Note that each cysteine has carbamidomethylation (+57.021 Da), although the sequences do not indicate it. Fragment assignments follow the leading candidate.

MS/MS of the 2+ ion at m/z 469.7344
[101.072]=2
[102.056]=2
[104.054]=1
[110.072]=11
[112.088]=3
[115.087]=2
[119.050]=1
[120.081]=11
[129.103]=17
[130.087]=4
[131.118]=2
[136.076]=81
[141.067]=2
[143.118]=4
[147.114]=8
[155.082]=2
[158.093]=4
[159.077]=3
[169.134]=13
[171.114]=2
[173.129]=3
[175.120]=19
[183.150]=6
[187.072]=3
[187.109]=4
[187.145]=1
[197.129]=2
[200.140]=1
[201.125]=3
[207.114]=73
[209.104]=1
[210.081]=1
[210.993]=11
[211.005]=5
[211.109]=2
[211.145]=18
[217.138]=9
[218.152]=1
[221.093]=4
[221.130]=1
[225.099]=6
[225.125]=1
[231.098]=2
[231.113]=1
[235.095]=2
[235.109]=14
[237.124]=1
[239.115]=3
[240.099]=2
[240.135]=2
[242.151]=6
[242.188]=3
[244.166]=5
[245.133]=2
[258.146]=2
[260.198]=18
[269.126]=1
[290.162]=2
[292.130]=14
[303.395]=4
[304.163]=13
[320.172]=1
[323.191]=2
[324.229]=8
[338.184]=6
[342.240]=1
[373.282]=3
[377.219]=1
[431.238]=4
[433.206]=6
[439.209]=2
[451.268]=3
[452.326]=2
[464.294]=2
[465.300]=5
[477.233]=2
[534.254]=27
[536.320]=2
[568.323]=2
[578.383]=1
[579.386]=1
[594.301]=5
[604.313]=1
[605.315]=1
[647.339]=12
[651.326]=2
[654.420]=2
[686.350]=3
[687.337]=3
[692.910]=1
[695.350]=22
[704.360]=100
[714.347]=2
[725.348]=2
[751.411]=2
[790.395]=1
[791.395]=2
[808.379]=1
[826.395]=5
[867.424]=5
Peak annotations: {"175.120": "y1 +R", "304.163": "y2 +E", "433.206": "y3 +E", "534.254": "y4 +T", "647.339": "y5 +L", "704.360": "y6 +G", "867.424": "y7 +Y", "235.109": "b2 +AY", "292.130": "b3 +G", "158.093": "y1-NH3", "686.350": "y6-H2O", "687.337": "y6-NH3", "207.114": "a2", "143.118": "int GL-CO", "171.114": "int GL", "221.093": "int YG", "231.098": "int TE", "102.056": "imm. E", "112.088": "imm. R-NH3", "136.076": "imm. Y"}
Shortlist:
1. AYGLTEER [99%]
Molecular formula: C40H63N11O15
Theoretical neutral mass: 937.4505 Da
Precursor error: +4.0 ppm
Bond coverage: 7 of 7
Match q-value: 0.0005
Source protein: Mitochondrial proton/calcium exchanger protein (Letm1, P91927)
Position in protein: 414-421
Organism: Drosophila melanogaster
Order taken from the database: none

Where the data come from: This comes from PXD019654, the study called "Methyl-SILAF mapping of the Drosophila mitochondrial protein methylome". Origin (species): Drosophila melanogaster. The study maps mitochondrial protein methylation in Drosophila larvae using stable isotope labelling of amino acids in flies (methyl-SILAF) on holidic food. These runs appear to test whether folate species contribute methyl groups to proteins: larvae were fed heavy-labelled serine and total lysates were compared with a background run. The digestion used trypsin. Ion dissociation was performed by HCD.